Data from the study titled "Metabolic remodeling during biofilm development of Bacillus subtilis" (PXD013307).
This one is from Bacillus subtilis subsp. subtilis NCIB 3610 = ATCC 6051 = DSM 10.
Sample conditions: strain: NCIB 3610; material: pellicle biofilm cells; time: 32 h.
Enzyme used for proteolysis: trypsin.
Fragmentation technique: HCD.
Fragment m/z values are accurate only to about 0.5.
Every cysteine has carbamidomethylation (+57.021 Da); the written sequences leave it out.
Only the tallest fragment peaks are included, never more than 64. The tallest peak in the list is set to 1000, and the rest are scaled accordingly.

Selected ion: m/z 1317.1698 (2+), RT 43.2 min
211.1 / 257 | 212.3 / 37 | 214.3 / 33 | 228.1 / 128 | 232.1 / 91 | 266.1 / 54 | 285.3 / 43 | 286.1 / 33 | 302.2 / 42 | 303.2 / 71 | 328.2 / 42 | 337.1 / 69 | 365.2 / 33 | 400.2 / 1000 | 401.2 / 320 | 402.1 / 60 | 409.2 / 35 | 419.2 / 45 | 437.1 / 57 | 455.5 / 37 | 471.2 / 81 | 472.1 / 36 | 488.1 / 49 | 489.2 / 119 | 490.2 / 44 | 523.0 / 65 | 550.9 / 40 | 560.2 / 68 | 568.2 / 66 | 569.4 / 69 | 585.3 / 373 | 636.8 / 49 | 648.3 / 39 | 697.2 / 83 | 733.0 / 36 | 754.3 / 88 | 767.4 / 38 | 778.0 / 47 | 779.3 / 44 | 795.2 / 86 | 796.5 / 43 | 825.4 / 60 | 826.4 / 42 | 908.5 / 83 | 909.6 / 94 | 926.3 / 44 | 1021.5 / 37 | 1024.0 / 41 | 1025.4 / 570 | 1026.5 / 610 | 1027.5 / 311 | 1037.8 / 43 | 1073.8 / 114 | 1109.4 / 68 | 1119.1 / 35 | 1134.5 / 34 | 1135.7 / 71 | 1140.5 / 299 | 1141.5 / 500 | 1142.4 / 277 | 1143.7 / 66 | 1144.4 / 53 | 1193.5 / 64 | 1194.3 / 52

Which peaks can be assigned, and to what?
232.1 -> y(2) | 489.2 -> y(5) | 560.2 -> y(6) | 697.2 -> y(7) | 754.3 -> y(8) | 825.4 -> y(9) | 926.3 -> y(10) | 1025.4 -> y(11) | 1140.5 -> y(12) | 228.1 -> b(2) | 400.2 -> b(4) | 471.2 -> b(5) | 585.3 -> b(6) | 795.2 -> b(8) | 908.5 -> b(9) | 1021.5 -> b(10) | 1134.5 -> b(11) | 211.1 -> b(2)-NH3 | 568.2 -> b(6)-NH3 | 767.4 -> a(8) | 401.2 -> b(4) 13C | 490.2 -> y(5) 13C

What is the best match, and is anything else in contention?
ARGDANPILLIDEDDVTAGHAASVGR
Conf.: 99%
Other possibilities: none in contention

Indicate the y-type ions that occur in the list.
y2, y5, y6, y7, y8, y9, y10, y11 and y12.

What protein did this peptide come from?
Iron-sulfur cluster assembly protein SufD (sufD, O32165), residues 359 to 384.